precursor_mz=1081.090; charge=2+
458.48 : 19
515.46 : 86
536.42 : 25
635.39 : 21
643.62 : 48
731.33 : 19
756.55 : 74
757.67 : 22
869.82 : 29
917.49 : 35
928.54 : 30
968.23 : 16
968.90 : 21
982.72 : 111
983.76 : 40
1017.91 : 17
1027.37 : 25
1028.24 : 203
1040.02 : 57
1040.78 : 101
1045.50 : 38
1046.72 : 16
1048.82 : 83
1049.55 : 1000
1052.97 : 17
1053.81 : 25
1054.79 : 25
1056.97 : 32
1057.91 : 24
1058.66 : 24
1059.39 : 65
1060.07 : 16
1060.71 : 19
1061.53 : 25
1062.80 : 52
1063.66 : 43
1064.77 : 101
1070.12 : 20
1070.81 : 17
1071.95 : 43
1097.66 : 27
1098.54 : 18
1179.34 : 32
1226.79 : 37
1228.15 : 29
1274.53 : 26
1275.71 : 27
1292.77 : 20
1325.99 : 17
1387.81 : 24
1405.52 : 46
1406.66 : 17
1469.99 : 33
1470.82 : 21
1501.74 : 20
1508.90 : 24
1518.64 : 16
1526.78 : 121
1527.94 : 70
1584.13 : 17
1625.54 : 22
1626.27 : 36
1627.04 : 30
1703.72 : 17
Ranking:
- (+57.02)-TM(+15.99)TEVGGSVEDLILKGPITK (confidence 0.85)
Modifications: carbamidomethylation on the N-terminus and oxidation on M2
Chemical formula: C93H161N23O33S
Share of listed intensity explained: 34%
Backbone bonds with an ion: 11 of 19
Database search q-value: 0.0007
Order not fixed by the main ion series: T1-M2, T3-E4, G7-V9, G16-K20
Peak labels:
mz,ion
515.46,y5+
536.42,b4+
635.39,b5+
643.62,y6+
731.33,b7-H2O+
756.55,y7+
757.67,y7+ iso1
869.82,y8+
917.49,b9-H2O+
928.54,y18++
982.72,y9+
983.76,y9+ iso1
1064.77,b10+
1097.66,y10+
1098.54,y10+ iso1
1179.34,b11+
1226.79,y11+
1274.53,b12-H2O+
1292.77,b12+
1387.81,b13-H2O+
1405.52,b13+
1406.66,b13+ iso1
1469.99,y14+
1470.82,y14+ iso1
1508.90,y15-H2O+
1526.78,y15+
1527.94,y15+ iso1

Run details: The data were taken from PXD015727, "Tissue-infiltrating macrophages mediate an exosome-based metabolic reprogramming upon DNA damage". Species: Mus musculus. The sample: run type: fraction series; material: bone marrow-derived macrophage conditioned medium; medium: serum-free medium; time: 24 hours culture; extract: SDS-PAGE gel slices, in-gel trypsin digest. Proteolysis: trypsin. Note that the instrument was LTQ Orbitrap. MS2 resolution: low (0.5 m/z tolerance).